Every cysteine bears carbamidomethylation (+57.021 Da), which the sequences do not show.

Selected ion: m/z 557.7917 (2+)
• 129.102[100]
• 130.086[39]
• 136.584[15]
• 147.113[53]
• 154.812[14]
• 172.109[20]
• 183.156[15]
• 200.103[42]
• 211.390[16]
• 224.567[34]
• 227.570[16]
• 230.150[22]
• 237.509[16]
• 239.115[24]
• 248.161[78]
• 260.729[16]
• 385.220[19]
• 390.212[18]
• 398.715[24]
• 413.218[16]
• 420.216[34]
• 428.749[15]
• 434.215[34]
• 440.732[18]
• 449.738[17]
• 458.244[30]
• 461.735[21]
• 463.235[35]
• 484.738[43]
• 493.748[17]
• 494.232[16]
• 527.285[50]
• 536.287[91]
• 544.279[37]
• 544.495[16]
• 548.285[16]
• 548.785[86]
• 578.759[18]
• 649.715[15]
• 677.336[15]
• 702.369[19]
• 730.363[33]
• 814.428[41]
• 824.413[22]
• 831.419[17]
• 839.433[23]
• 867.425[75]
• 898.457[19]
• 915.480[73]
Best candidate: [Carbamyl]-GVTSRWHTK
Chance of being right: 0.90
Competing matches: none in contention
Modifications: carbamylation on the N-terminus
Molecular formula: C48H75N17O14
Precursor mass error: +0.8 ppm
Share of listed intensity explained: 60%
Order not fixed by the main ion series: G1-V2, S4-R5
What each peak is: 129.10 -> y1-H2O, 130.09 -> y1-NH3, 147.11 -> y1, 172.11 -> a2, 200.10 -> b2, 230.15 -> y2-H2O, 239.12 -> internal-HT, 248.16 -> y2, 385.22 -> y3, 398.72 -> y6-H2O++, 434.22 -> b7++, 458.24 -> y7++, 484.74 -> b8++, 544.28 -> b5, 548.79 -> precursor-H2O++, 702.37 -> a6, 730.36 -> b6, 814.43 -> y6, 839.43 -> a7, 867.43 -> b7, 898.46 -> y7-NH3, 915.48 -> y7

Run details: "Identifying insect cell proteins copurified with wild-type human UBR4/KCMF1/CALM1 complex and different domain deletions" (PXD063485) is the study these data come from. The sample originates from Trichoplusia ni. Sample conditions: strain: High Five cells; material: purified recombinant human UBR4/KCMF1/CALM1 complex with copurified insect proteins; extract: HisTrap affinity and size-exclusion purification. Protein cleavage by trypsin. Fragment spectra were generated by HCD and measured on Orbitrap Exploris 480.